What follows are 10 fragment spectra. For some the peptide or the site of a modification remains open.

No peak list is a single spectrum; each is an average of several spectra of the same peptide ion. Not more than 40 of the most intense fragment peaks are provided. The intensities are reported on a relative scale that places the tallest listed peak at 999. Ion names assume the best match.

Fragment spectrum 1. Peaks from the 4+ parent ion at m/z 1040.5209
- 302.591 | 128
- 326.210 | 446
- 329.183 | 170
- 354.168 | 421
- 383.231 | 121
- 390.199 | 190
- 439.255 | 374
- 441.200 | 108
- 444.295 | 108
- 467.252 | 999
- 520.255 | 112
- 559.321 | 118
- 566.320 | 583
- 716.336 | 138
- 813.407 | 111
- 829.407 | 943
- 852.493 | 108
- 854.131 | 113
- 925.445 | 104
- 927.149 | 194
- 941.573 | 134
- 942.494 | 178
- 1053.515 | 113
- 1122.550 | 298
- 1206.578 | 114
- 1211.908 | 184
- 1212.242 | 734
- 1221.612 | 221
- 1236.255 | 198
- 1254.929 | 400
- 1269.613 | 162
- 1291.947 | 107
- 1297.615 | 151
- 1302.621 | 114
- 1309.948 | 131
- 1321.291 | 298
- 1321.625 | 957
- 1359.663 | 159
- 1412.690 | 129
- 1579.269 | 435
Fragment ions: 390.199 is y4; 829.407 is y9; 942.494 is y10 +I; 1412.690 is y14; 1302.621 is y25²⁺; 1579.269 is y30²⁺; 1122.550 is y32³⁺ +AH; 1269.613 is y36³⁺; 925.445 is y10-NH3; 329.183 is internal EKA; 441.200 is internal PDVE
ID: E[Glu->pyro-Glu]GIAALEKAHPDVELYTASIDQGLNEHGYIIPGLGDAGDK
Match probability: 60%

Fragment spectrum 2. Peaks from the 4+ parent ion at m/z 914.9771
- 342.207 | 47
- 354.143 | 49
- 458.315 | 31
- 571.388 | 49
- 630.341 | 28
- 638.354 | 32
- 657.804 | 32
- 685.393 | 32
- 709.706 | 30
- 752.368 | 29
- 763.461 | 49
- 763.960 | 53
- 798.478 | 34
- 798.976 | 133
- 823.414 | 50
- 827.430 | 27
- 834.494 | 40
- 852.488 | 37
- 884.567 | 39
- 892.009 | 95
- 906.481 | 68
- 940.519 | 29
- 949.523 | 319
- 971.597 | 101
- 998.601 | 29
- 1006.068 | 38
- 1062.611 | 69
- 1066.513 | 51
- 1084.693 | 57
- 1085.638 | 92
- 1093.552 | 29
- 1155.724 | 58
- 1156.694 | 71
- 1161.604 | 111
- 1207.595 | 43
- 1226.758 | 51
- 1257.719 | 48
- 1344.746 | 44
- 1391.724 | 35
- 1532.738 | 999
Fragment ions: 685.393 is y6; 798.478 is y7 +L; 998.601 is y9 +SL; 1085.638 is y10 +S; 1156.694 is y11 +A; 1257.719 is y12 +T; 1344.746 is y13 +S; 906.481 is y18-H2O²⁺
ID: EQVESALGTNAVSDLGQKLGVDTSTASSLLAEQLPK
Match probability: 60%

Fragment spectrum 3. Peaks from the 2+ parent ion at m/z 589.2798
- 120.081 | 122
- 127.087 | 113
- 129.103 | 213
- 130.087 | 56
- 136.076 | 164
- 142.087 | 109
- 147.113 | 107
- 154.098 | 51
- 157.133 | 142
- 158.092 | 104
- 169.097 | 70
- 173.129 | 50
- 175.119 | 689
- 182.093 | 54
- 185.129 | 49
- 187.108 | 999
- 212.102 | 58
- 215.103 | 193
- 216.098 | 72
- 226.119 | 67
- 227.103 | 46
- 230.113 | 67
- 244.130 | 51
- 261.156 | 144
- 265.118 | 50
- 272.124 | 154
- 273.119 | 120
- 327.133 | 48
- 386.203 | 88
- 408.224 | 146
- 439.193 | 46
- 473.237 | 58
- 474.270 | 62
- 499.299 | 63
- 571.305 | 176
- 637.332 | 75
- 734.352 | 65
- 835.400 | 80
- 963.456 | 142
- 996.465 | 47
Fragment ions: 147.113 is y1 +K; 261.156 is y2 +N; 408.224 is y3 +F; 734.352 is y5 +YY; 835.400 is y6 +T; 963.456 is y8 +GA; 215.103 is b2 +DV; 272.124 is b3 +G; 129.103 is y1-H2O; 130.087 is y1-NH3; 187.108 is a2; 244.130 is a3; 212.102 is internal GAT-H2O; 230.113 is internal GAT; 265.118 is internal TY; 327.133 is internal YY; 120.081 is imm(F); 136.076 is imm(Y)
ID: DVGATYYFNK
Match probability: 99%
PTMs: none

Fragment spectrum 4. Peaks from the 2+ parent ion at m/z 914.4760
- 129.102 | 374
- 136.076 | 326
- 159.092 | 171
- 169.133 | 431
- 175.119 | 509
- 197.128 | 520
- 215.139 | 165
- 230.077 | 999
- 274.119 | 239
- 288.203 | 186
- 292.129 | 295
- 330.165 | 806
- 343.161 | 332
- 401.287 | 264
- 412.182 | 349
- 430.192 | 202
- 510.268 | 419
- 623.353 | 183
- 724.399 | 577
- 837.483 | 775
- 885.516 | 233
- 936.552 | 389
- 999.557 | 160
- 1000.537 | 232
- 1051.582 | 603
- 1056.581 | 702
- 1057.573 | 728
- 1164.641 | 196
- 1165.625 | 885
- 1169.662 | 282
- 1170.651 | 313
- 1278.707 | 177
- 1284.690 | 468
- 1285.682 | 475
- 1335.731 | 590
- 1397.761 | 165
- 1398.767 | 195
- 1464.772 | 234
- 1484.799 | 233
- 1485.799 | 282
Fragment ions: 175.119 is y1 +R; 288.203 is y2 +L; 401.287 is y3 +I; 885.516 is y8; 1000.537 is y9 +N[Deamidated]; 1057.573 is y10 +G; 1170.651 is y11 +L; 1285.682 is y12 +D; 1398.767 is y13 +L; 1485.799 is y14 +S; 230.077 is b2 +DN; 343.161 is b3 +I; 430.192 is b4 +S; 412.182 is b4-H2O
ID: DNISLDLGN[Deamidated]NAEAVILR
Match probability: 95%
PTMs: deamidation on N9; Species: Escherichia coli

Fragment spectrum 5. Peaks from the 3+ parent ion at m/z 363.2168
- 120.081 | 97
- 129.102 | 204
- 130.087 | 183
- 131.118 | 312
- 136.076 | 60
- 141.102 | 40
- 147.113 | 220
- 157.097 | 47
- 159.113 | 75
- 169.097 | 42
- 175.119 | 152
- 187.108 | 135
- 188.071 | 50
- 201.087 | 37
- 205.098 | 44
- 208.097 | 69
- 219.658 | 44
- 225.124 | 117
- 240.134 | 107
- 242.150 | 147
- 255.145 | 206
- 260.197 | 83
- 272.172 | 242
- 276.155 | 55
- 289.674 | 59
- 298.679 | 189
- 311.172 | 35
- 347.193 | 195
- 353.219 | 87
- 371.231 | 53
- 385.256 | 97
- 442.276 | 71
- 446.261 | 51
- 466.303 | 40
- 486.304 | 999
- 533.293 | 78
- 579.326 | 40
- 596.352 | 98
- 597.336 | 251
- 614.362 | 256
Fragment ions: 147.113 is y1 +K; 276.155 is y2 +E; 347.193 is y3 +A; 446.261 is y4 +V; 533.293 is y5 +S; 371.231 is b3 +EKI; 129.102 is y1-H2O; 130.087 is y1-NH3; 240.134 is b2-H2O; 353.219 is b3-H2O; 466.303 is b4-H2O
ID: EKIIASVAEK
Match probability: 99%
PTMs: none; Species: Escherichia coli

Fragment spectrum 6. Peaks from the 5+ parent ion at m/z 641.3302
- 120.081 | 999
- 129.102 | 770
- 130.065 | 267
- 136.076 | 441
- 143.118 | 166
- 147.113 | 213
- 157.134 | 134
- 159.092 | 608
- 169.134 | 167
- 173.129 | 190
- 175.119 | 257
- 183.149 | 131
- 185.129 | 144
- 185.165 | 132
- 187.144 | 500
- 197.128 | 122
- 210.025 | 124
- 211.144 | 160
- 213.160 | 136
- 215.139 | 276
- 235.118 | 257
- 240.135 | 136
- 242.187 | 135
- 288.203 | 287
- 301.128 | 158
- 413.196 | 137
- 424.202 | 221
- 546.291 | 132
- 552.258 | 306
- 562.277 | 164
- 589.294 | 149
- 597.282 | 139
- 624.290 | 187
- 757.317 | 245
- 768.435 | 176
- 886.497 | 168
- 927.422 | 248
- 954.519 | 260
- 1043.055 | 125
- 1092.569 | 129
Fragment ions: 175.119 is y1 +R; 288.203 is y2 +L; 768.435 is y6; 954.519 is y7 +W; 546.291 is y8²⁺ +H; 240.135 is b2-H2O; 120.081 is imm(F); 136.076 is imm(Y); 159.092 is imm(W)
ID: EKFDAWAATVPHTIGNPLYHWTHLELR
Match probability: 60%

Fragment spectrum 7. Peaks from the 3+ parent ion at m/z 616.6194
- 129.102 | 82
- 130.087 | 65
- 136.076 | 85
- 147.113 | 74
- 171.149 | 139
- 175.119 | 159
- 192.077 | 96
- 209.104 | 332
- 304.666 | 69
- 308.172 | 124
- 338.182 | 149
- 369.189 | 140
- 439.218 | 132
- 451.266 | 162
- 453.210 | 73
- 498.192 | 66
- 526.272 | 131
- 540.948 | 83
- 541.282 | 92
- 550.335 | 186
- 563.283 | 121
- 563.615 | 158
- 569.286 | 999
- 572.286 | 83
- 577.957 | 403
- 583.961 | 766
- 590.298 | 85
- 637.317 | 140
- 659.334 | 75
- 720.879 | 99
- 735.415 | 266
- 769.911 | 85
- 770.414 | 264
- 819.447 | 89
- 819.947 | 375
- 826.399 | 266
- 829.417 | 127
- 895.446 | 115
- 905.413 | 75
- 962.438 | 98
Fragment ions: 175.119 is y1 +R; 338.182 is y2 +Y; 304.666 is y4²⁺ +RN; 369.189 is y5²⁺ +E; 829.417 is b7; 659.334 is y11-H3PO4²⁺; 569.286 is b5-H2O; 583.961 is precursor-H3PO4³⁺; 136.076 is imm(Y)
ID: EFRPGIETT[Phospho]ERNYR
Match probability: 55%
Other candidates: EFRPGIET[Phospho]TERNYR (prob. 35%)
Species: Escherichia coli

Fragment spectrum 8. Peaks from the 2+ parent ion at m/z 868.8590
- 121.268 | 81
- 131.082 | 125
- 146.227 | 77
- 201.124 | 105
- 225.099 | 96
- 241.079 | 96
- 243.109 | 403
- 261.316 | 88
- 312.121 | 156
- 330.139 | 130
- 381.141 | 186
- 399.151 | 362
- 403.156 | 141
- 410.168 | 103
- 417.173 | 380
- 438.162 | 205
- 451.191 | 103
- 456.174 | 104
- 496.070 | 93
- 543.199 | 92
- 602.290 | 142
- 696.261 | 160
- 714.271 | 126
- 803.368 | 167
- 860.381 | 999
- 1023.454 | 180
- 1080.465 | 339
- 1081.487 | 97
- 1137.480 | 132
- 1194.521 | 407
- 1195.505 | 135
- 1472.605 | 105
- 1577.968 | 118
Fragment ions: 243.109 is y2 +HS; 330.139 is y3 +S; 417.173 is y4 +S; 602.290 is y6 +GK; 803.368 is y9 +GGS; 860.381 is y10 +G; 1023.454 is y11 +Y; 1080.465 is y12 +G; 1137.480 is y13 +G; 1194.521 is y14 +G; 241.079 is b2 +E[Glu->pyro-Glu]E; 312.121 is b3 +A; 399.151 is b4 +S; 456.174 is b5 +G; 543.199 is b6 +S; 714.271 is b9 +GGG; 225.099 is y2-H2O; 381.141 is b4-H2O; 438.162 is b5-H2O; 696.261 is b9-H2O; 1195.505 is y14 iso1
ID: E[Glu->pyro-Glu]EASGSGGGYGGGSGKSSHS
Match probability: 99%
PTMs: cyclisation to pyroglutamate on E1

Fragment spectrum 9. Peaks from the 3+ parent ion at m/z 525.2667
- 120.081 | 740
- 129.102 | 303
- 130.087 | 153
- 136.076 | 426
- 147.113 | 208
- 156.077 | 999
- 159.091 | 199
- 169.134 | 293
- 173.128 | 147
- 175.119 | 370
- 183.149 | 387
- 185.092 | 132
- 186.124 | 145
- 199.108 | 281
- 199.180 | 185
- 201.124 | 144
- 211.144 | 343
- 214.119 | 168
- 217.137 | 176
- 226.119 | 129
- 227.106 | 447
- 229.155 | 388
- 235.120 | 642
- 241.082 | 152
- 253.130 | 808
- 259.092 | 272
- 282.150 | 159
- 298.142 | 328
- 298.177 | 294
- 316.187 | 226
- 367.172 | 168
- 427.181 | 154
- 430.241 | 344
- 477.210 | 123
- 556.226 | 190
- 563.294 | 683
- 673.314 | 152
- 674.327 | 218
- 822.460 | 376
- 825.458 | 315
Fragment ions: 156.077 is y1 +H; 253.130 is y2 +P; 367.172 is y3 +N; 563.294 is y5 +PV; 282.150 is y5²⁺; 235.120 is y2-H2O; 674.327 is y6-NH3; 298.142 is b3-H2O; 427.181 is b4-H2O; 556.226 is b5-H2O
ID: ESVEEVPLQPVNPH
Match probability: 90%
PTMs: none; Species: Escherichia coli

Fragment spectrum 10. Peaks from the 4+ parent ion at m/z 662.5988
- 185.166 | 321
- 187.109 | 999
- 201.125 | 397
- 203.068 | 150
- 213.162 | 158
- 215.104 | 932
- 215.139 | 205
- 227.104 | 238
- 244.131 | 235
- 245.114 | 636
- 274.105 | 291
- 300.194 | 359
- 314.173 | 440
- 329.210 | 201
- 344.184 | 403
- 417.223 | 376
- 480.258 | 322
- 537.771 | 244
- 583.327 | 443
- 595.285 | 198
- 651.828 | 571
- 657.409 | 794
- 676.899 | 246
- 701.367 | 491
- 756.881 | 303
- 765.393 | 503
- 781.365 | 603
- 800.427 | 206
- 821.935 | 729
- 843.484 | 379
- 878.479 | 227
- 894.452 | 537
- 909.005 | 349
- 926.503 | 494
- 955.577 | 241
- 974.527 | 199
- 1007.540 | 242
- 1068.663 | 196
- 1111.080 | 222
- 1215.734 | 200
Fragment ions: 657.409 is y6; 329.210 is y6²⁺; 955.577 is y9 +ANI; 1068.663 is y10 +I; 1215.734 is y11 +F; 676.899 is y12²⁺ +H; 843.484 is y15²⁺ +GYL; 909.005 is y16²⁺ +M; 974.527 is y17²⁺ +M; 1111.080 is y20²⁺ +SDA; 215.104 is b2 +DV; 314.173 is b3 +V; 781.365 is b14-H2O²⁺; 187.109 is a2; 274.105 is internal SDA; 300.194 is internal VLS
ID: DVVLSDAMMGYLHFIANIPVKGTR
Match probability: 90%
PTMs: none; Species: Escherichia coli

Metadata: The sample was sourced from Escherichia coli. The method of fragmentation was HCD.